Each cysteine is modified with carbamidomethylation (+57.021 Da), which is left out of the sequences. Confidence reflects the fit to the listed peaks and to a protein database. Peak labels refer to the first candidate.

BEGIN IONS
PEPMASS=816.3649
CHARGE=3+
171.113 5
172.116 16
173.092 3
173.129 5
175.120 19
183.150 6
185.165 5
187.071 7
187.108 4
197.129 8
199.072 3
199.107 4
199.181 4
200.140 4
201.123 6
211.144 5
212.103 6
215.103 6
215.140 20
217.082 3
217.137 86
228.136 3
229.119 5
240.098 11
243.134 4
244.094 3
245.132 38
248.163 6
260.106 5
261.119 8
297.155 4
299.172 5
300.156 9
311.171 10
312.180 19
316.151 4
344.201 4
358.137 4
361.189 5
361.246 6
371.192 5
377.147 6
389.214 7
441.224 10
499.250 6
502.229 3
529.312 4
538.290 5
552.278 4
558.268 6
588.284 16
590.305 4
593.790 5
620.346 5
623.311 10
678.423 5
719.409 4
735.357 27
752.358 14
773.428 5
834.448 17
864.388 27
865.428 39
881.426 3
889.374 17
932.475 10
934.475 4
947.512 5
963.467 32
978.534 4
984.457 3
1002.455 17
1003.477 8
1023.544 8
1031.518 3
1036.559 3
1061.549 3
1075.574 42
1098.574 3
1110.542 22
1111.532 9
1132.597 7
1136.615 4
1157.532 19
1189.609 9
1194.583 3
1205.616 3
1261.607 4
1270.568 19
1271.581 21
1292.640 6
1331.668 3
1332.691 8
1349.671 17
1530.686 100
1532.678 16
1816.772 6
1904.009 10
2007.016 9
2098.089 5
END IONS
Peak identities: y1 +R 175.120, y2 +H 312.180, y3 +E 441.224, y4 +F 588.284, y5 +F 735.357, y6 +E 864.388, y7 +V 963.467, y8 +F 1110.542, y9 +C 1270.568, y11 +PY 1530.686, y14 +GND 1816.772, b2 +MI 245.132, b3 +V 344.201, a2 217.137, int. VDT 316.151, int. AGND 358.137, y9 isotope 1271.581
Matches:
#1 MIVDTAGNDPYCFVEFFEHR 0.99
Theoretical neutral mass: 2446.0722 Da | Share of listed intensity explained: 42% | Bonds covered: 13 of 19 | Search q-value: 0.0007 | Source protein: Cytotoxic granule associated RNA binding protein TIA1 (tia1, Q7ZVY0) | Protein positions: 39-58 | Species: Danio rerio

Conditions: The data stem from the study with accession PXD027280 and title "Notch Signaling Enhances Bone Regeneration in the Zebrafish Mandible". Sampled organism(s): Danio rerio. The sample: material: regenerating mandible tissue. The peptides result from digestion with trypsin. The mass spectrometer was Q Exactive HF. Note that fragments of known charge are reported as if singly charged.